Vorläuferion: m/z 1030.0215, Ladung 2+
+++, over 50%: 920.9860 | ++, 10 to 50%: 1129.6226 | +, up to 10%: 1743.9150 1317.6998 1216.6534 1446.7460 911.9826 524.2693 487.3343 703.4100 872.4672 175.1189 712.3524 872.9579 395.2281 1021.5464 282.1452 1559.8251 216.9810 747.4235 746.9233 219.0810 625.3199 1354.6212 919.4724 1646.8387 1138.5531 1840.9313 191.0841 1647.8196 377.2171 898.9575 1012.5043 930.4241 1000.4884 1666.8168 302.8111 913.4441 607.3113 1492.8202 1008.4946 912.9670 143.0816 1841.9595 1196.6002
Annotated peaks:
- 175.1189: y1
- 487.3343: y4
- 703.4100: y6
- 1129.6226: y10
- 1216.6534: y11
- 1317.6998: y12
- 1446.7460: y13
- 1559.8251: y14
- 1743.9150: y16
- 872.4672: y16 2+
- 920.9860: y17 2+
- 219.0810: b2
- 930.4241: b9
- 911.9826: y17-H2O 2+
- 191.0841: a2
- 282.1452: int. PPS
- 395.2281: int. PPSL
- 524.2693: int. PPSLE
- 625.3199: int. PPSLET
Top hit: SMPPSLETSPITDTDLAKR (99%)
Modifications: none
Share of listed intensity explained: 81%
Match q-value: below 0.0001
Protein's organism: Mus musculus
Neutral mass: 2058.028 Da
Stretches of unproven order: S1-M2, P4-S5, P10-D13, T14-D15, L16-K18

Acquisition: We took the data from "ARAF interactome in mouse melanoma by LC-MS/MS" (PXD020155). The specimen is from Mus musculus. Sample details: strain: NRAS-mutated mouse melanoma cells; material: cultured melanoma cells; medium: HAM F-12 with 10% fetal bovine serum; extract: anti-ARAF immunoprecipitation, on-bead tryptic digest. The enzyme used for digestion was trypsin. Instrument used: Q Exactive HF-X. Fragmentation used: HCD.